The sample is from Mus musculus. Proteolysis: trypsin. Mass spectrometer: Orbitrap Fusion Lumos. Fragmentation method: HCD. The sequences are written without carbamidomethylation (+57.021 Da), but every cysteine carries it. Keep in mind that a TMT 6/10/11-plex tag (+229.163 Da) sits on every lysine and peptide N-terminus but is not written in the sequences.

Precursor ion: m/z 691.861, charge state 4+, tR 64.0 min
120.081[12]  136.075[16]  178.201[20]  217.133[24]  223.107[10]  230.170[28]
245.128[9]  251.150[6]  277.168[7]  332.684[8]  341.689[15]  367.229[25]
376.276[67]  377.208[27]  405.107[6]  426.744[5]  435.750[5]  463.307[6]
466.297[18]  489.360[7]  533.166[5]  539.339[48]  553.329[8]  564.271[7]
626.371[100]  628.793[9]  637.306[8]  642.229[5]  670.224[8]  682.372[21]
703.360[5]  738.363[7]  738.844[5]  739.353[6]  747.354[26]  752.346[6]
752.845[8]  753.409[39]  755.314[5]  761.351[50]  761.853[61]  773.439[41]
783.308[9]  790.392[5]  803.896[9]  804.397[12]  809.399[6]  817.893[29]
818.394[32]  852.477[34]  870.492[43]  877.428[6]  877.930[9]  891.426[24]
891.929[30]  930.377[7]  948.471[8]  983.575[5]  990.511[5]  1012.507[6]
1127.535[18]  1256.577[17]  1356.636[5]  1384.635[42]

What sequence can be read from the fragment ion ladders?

The precursor is at m/z 691.861, its charge is 4+, and its neutral mass is 2763.415 Da.

y ions in order from the C-terminus, measured from water plus a proton (19.018):
y1 376.276: +357.258 = K(+229.16)
y2 539.339: +163.063 = Y
y3 626.371: +87.032 = S
y4 773.439: +147.068 = F
y5 870.492: +97.053 = P
y6 983.575: +113.083 = L/I
Between the last y ion and the whole peptide (MH+): 1780.85 = a stretch of undetermined residues

b series, read from the N-terminus, beginning at a proton (1.007):
b1 367.229: +366.222 = H with the terminal +229.16
b2 466.297: +99.068 = V
b3 553.329: +87.032 = S
b4 682.372: +129.043 = E
b5 753.409: +71.037 = A
b6 852.477: +99.068 = V
b7 1012.507: +160.030 = C(+57.02)
b8 1127.535: +115.028 = D
b9 1256.577: +129.042 = E
b10 1384.635: +128.058 = Q

From b 1384.635, y 983.575 and the neutral mass: 397.22 = a stretch of undetermined residues

These singly charged ions give only part of the sequence: HVSEAVCDEQ<397.22>LPFSYK. L stands for leucine or isoleucine, which have the same mass.

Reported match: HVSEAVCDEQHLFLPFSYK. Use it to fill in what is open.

397.22 Da is HLF, whose residues add up to 397.211.
The whole peptide comes to 2763.410 Da, against 2763.415 measured.

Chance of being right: 99%
Annotated peaks: 626.371 y3, 376.276 y1, 761.853 b11 2+ iso1, 761.351 b11 2+, 539.339 y2, 870.492 y5, 1384.635 b10, 773.439 y4, 753.409 b5, 852.477 b6, 818.394 b12 2+ iso1, 891.929 b13 2+ iso1, 817.893 b12 2+, 230.170 whole tag, 377.208 b5 2+, 367.229 b1, 217.133 int. PF-CO, 891.426 b13 2+, 682.372 b4, 1127.535 b8, 466.297 b2, 1256.577 b9, 136.075 Y immonium, 341.689 b4 2+, 120.081 F immonium, 628.793 b9 2+, 245.128 int. PF, 752.845 b11-H2O 2+ iso1, 948.471 y13-NH3 2+, 553.329 b3, 332.684 b4-H2O 2+, 564.271 b8 2+, 277.168 b3 2+, 405.107 int. CDE, 1012.507 b7, 752.346 b11-H2O 2+, 251.150 int. HL, 435.750 y5 2+, 426.744 b6 2+, 533.166 int. CDEQ, 983.575 y6, 1356.636 a10